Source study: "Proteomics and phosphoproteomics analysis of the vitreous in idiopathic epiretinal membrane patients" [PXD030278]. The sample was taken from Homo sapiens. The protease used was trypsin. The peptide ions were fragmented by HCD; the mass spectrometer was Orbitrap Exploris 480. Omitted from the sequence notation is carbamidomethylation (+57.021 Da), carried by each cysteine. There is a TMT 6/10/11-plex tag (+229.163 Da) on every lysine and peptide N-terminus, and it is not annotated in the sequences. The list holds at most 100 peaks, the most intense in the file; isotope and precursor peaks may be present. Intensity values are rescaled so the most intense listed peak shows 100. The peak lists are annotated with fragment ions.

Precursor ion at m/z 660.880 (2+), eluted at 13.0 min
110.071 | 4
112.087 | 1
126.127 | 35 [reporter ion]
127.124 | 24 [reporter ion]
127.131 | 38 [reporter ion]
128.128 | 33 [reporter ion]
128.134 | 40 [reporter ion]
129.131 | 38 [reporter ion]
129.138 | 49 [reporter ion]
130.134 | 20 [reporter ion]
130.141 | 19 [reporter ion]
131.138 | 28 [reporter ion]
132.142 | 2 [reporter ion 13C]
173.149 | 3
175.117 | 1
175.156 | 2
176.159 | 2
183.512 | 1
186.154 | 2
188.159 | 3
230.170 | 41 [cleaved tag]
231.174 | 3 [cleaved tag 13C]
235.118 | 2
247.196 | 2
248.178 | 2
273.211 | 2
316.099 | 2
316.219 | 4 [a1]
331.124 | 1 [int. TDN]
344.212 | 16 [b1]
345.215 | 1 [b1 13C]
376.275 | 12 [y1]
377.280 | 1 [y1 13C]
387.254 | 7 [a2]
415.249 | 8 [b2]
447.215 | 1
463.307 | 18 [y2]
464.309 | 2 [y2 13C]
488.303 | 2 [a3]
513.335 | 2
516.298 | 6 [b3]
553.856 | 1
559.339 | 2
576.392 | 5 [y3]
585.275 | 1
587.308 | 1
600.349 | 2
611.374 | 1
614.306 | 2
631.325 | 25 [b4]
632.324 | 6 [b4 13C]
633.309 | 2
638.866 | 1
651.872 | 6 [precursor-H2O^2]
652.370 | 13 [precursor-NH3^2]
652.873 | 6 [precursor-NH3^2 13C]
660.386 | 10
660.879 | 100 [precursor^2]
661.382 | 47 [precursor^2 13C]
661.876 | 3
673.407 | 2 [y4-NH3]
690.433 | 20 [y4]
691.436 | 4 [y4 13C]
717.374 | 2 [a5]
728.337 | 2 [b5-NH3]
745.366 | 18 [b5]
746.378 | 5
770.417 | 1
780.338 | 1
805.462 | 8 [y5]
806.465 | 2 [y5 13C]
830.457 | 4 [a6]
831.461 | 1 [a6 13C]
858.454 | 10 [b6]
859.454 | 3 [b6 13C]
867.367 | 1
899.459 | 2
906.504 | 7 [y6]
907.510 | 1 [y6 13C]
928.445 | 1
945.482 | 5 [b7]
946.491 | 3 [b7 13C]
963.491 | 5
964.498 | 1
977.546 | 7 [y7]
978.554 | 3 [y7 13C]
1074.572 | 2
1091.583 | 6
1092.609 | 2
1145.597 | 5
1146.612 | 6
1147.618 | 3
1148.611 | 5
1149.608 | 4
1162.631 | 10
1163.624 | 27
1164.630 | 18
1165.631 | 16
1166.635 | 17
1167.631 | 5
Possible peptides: {"NATDNISK": "99%"}
Share of listed intensity explained: 78%; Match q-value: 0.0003; Source protein: Secretogranin-3 (SCG3, Q8WXD2); Species: Homo sapiens; Order taken from the database: none